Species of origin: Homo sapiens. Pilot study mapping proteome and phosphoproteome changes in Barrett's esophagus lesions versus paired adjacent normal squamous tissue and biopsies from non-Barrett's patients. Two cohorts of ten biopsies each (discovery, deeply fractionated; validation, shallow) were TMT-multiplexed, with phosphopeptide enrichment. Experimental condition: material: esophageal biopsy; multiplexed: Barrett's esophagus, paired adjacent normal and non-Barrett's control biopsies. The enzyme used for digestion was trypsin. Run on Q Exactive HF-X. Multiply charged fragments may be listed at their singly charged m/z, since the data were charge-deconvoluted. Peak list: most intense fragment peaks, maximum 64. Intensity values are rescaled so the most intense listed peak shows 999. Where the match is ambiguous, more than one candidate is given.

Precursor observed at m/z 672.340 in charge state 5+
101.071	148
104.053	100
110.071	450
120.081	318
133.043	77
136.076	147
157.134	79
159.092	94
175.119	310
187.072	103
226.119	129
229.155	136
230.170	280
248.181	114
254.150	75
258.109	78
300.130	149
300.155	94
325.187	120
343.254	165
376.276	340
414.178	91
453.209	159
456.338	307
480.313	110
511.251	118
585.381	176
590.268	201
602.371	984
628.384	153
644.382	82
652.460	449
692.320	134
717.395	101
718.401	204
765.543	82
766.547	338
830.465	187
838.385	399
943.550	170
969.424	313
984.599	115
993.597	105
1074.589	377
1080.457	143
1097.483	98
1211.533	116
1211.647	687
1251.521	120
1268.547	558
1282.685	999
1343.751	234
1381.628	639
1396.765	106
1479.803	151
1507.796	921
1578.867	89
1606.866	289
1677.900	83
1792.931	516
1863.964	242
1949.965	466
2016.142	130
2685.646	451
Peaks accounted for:
1282.69,b9
1507.80,b11
1211.65,b8
1381.63,y11
1268.55,y10
1792.93,b14
110.07,imm. H
838.39,y6
1074.59,b7
120.08,imm. F
969.42,y7
175.12,y1
456.34,b2
1606.87,b12
230.17,whole tag
1863.96,b15
590.27,y4
830.47,b5
585.38,b3
943.55,b6
343.25,b1
453.21,y3
1479.80,a11
300.13,int. GNQ
101.07,imm. Q
136.08,imm. Y
1080.46,y8-17
226.12,int. PQ
325.19,int. PQV
1251.52,y10-17
511.25,int. PQVAD
1211.53,y9
187.07,int. AD
104.05,imm. M
1097.48,y8
300.16,int. DAI
1578.87,a12
1677.90,b13
258.11,int. ADA
Sequence: [+229.1629]-LLEMNLMHAPQVADAILGNQMFTHYDR
Est. probability: 0.99
Calculated mass: 3356.6671 Da
Explained intensity: 67%
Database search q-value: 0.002
Protein match: Clathrin heavy chain 1 (CLTC, Q00610)
Organism: Homo sapiens
Observed mass: 3356.664 Da